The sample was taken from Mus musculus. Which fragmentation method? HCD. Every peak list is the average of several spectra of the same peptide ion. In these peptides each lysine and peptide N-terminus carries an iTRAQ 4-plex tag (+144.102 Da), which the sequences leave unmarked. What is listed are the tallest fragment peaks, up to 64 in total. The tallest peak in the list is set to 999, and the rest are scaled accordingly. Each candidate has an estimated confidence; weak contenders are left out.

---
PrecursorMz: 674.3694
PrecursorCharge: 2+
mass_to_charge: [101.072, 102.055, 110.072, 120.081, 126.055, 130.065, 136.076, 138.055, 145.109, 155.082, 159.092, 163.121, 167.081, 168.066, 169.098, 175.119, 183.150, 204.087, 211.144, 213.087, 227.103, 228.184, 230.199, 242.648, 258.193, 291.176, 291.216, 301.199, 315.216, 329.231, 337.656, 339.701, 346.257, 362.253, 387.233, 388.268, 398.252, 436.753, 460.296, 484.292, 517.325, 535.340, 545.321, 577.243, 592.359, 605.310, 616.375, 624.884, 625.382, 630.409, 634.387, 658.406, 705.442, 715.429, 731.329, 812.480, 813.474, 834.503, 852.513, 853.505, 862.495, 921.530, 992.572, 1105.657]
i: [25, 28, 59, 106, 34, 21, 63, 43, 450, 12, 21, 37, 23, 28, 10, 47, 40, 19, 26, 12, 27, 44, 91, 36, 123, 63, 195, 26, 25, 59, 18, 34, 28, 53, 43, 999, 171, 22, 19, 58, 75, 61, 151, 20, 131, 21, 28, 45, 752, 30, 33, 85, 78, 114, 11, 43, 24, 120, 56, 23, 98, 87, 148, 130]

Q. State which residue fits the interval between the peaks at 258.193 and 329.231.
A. Peak-to-peak difference 71.038; matches alanine (A), residue mass 71.037.

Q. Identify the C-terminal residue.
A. K = lysine.

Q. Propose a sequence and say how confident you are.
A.
#1 IAS[Phospho]FLGFPK - high

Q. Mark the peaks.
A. imm(F) = 120.081, whole tag = 145.109, a1 = 230.199, b1 = 258.193, y1 = 291.216, b2 = 329.231, y2 = 388.268, b3-H3PO4 = 398.252, y3-H2O = 517.325, y3 = 535.340, b4-H3PO4 = 545.321, y4 = 592.359, parent-H3PO4^2 = 625.382, b5-H3PO4 = 658.406, y5 = 705.442, b6-H3PO4 = 715.429, y6 = 852.513, y6+i = 853.505, b7-H3PO4 = 862.495, y7-H3PO4 = 921.530, y8-H3PO4 = 992.572

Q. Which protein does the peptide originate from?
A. Protein mono-ADP-ribosyltransferase PARP14 (Parp14, Q2EMV9), residues 1417 to 1425.